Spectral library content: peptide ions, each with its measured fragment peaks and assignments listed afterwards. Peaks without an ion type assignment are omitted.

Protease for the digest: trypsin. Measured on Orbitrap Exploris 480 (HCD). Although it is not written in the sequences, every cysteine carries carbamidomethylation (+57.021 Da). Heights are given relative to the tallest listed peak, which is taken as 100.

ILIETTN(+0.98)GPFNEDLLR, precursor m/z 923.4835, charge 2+
175.120 / 13 <y1>; 199.180 / 54 <a2>; 215.139 / 9 <internal IE-CO>; 227.175 / 91 <b2>; 243.134 / 24 <internal IE>; 288.203 / 5 <y2>
326.171 / 11 <internal IET-H2O>; 340.260 / 14 <b3>; 344.181 / 8 <internal IET>; 356.218 / 11 <internal LIE>; 401.287 / 16 <y3>; 441.306 / 4 <a4>
469.302 / 6 <b4>; 502.266 / 6 <y8^2>; 516.314 / 8 <y4>; 638.810 / 6 <y11^2>; 645.354 / 6 <y5>; 759.399 / 10 <y6>
1003.521 / 36 <y8>; 1043.515 / 4 <y9-NH3>; 1060.541 / 100 <y9>; 1157.550 / 4 <y10-H2O>; 1158.541 / 6 <y10-NH3>; 1175.567 / 62 <y10>
1258.595 / 4 <y11-H2O>; 1276.617 / 47 <y11>; 1359.646 / 5 <y12-H2O>; 1377.666 / 45 <y12>; 1488.702 / 11 <y13-H2O>; 1506.709 / 34 <y13>
1619.794 / 13 <y14>
Estimated probability: 99%

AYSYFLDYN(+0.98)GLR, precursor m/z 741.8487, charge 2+
120.081 / 20 <Imm-F>; 136.076 / 100 <Imm-Y>; 175.119 / 17 <y1>; 207.113 / 90 <a2>; 223.107 / 27 <internal YS-CO>; 229.119 / 13 <internal LD>
235.108 / 41 <b2>; 251.102 / 23 <internal YS>; 304.129 / 29 <b3-H2O>; 322.140 / 20 <b3>; 345.224 / 68 <y3>; 398.171 / 13 <internal SYF>
460.251 / 23 <y4>; 623.316 / 62 <y5>; 738.343 / 44 <y6>; 851.424 / 63 <y7>; 998.491 / 67 <y8>; 1161.554 / 24 <y9>
1248.589 / 50 <y10>
Estimated probability: 99%

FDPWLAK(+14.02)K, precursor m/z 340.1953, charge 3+
120.081 / 98 <Imm-F>; 129.102 / 100 <y1-H2O>; 130.086 / 10 <y1-NH3>; 147.113 / 20 <y1>; 159.092 / 11 <Imm-W>; 185.092 / 7 <internal DP-CO>
213.088 / 3 <internal DP>; 214.155 / 4 <internal AK(+14.02)>; 235.108 / 22 <a2>; 256.145 / 7 <internal PW-CO>; 263.102 / 19 <b2>; 284.138 / 5 <internal PW>
289.224 / 4 <y2>; 360.261 / 10 <y3>; 378.742 / 12 <y6^2>; 473.346 / 17 <y4>; 659.422 / 16 <y5>
Estimated probability: 90%